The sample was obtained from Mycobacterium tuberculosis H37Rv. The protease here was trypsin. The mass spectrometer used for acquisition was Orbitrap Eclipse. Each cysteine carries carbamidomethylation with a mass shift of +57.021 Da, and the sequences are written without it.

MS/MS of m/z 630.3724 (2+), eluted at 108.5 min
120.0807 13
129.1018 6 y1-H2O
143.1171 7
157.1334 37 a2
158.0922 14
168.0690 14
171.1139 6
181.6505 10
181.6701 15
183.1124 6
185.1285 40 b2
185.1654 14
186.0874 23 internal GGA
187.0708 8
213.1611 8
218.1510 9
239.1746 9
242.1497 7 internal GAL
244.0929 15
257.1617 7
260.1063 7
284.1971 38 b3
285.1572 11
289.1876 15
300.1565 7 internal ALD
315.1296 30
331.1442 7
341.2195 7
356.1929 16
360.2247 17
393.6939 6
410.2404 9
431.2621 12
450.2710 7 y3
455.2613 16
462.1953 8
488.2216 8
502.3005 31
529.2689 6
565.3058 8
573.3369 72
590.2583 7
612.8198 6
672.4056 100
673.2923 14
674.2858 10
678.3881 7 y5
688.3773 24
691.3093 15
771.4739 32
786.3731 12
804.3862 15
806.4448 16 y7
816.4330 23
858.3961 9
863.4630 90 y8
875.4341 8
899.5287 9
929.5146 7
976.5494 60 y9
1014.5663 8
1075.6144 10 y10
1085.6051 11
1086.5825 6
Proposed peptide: ALVLGGALDW[Trp->Kynurenin]LK
Estimated confidence: 90%
Could also be: nothing close
Mods: oxidation to kynurenine on W10; Molecular formula: C59H98N14O16; Theoretical neutral mass: 1258.7285 Da; Precursor error: +1.4 ppm; Intensity explained: 32%; Protein: Serine/threonine-protein kinase PknG (pknG, P9WI73); Position in protein: 683-694; Protein's organism: Mycobacterium tuberculosis; Measured neutral mass: 1258.730 Da